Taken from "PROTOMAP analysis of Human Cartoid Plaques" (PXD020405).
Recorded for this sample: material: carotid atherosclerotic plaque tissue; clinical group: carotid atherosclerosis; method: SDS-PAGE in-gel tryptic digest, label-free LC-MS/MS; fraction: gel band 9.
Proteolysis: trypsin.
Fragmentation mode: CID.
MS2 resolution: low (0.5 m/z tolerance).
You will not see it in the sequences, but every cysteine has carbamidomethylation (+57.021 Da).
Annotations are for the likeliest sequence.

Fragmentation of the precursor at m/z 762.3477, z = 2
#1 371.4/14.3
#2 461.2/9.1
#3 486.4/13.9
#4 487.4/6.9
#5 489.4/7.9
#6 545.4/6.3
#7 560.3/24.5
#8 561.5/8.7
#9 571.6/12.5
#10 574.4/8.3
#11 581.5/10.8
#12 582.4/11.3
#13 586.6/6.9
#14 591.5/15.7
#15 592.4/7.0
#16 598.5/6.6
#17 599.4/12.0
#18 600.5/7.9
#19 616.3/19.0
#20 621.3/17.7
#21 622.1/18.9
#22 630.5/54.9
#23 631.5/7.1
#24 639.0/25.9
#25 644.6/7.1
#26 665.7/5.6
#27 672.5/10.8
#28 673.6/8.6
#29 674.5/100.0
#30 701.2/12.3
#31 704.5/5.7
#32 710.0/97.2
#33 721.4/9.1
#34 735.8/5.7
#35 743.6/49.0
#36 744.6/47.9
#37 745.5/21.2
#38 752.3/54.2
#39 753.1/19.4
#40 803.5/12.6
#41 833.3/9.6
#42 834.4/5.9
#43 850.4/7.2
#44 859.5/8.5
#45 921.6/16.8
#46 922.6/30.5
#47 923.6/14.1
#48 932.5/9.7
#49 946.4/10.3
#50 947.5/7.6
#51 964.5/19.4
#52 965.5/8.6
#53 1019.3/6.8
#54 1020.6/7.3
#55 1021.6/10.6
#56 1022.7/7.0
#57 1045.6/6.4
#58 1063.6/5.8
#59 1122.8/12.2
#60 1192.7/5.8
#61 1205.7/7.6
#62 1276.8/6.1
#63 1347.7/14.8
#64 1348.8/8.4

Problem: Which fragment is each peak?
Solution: y8 at 721.4, y9 at 850.4, y10 at 964.5, y11 at 1063.6, y12 at 1192.7, b4 at 461.2, b5 at 560.3, b6 at 674.5, b7 at 803.5, b8 at 932.5, b11 at 1205.7, b12 at 1276.8, b13 at 1347.7, y7-H2O at 574.4, y11-H2O at 1045.6, b5 13C at 561.5, y10 13C at 965.5, b13 13C at 1348.8

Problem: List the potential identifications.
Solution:
1. AFLEVNEEGSEAAAS, very high

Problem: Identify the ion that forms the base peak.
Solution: Assignment for m/z 674.5: b6, i.e. the first 6 residues (AFLEVN), charge 1+.

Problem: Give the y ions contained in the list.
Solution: y8, y9, y10, y11 and y12.